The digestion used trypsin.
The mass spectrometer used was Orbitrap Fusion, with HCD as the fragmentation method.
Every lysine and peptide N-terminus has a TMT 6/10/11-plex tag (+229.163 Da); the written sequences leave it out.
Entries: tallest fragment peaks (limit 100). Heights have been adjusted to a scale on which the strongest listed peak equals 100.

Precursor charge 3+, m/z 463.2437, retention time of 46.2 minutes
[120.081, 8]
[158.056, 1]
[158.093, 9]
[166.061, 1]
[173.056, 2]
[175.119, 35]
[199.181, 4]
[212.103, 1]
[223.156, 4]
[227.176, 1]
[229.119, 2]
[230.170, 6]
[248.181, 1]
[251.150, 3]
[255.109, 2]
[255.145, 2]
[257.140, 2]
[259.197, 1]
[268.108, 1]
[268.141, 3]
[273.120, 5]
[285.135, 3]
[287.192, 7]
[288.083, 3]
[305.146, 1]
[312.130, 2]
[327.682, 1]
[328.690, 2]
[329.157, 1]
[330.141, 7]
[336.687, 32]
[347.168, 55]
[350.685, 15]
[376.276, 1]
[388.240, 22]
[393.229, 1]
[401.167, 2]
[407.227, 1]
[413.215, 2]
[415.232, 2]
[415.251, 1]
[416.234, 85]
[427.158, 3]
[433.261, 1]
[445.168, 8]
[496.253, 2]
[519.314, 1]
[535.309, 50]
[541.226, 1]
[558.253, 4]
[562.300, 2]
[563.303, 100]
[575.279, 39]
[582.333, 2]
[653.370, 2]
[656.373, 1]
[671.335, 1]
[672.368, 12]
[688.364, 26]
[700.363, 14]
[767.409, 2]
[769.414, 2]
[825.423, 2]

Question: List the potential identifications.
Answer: GEFHLLDGDR 0.99

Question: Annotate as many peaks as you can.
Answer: 120.081 Imm-F, 158.093 y1-NH3, 173.056 internal-DG, 175.119 y1, 199.181 internal-LL-CO, 223.156 internal-HL-CO, 227.176 internal-LL, 229.119 internal-LD, 230.170 tag ion, 251.150 internal-HL, 257.140 internal-FH-CO, 259.197 a1, 273.120 y2-NH3, 285.135 internal-FH, 287.192 b1, 288.083 internal-DGD, 329.157 y3-H2O, 330.141 y3-NH3, 347.168 y3, 350.685 b4^2+, 388.240 a2, 401.167 internal-LDGD, 407.227 b5^2+, 413.215 y7^2+, 416.234 b2, 445.168 y4-NH3, 535.309 a3, 558.253 y5-NH3, 563.303 b3, 575.279 y5, 671.335 y6-NH3, 672.368 a4, 688.364 y6, 700.363 b4, 825.423 y7

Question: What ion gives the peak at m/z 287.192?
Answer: Assignment for m/z 287.192: b1, i.e. the first residue (G), charge 1+.